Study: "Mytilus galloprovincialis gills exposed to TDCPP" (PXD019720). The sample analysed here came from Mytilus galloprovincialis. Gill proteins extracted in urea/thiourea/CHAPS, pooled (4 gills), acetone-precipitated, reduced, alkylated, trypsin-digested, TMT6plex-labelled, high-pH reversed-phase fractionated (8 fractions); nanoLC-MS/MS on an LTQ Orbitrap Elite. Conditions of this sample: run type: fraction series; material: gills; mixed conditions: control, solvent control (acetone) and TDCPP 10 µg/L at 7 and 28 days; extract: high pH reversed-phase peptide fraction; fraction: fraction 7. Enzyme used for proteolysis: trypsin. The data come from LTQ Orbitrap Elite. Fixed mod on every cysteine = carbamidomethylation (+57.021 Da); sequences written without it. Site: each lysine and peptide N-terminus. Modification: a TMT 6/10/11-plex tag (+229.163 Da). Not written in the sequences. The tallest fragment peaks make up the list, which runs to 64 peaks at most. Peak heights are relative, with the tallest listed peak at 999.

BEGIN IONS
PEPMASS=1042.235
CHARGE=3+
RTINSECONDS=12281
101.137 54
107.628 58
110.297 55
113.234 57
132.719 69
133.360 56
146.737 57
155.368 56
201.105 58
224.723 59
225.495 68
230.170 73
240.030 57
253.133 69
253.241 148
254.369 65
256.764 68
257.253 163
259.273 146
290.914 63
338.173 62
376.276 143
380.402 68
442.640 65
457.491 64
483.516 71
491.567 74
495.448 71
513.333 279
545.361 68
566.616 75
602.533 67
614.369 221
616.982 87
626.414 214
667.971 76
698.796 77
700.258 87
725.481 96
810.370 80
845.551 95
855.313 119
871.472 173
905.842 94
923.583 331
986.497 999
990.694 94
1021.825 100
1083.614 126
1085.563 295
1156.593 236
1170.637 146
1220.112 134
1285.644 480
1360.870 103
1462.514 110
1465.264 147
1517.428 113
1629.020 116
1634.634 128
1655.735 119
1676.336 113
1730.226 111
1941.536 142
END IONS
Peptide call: VGLDQEDVAEVLSLGSLSCPTVIHK
Match confidence: very high
Alternatives: none in contention
Elemental formula: C131[13C]8H232N32[15N]2O44S
Monoisotopic mass: 3123.6891 Da
Bonds covered: 13 of 24
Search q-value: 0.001
Observed mass: 3123.683 Da
Residues whose order the peaks leave open: V1-D4, Q5-E6, V11-L17, P20-T21
Fragment assignments: 986.497 b7 | 1285.644 b10 | 923.583 y6 | 1085.563 b8 | 513.333 y2 | 1156.593 b9 | 614.369 b4 | 626.414 y3 | 871.472 b6 | 1170.637 y8 | 376.276 y1 | 1083.614 y7 | 725.481 y4 | 230.170 intact tag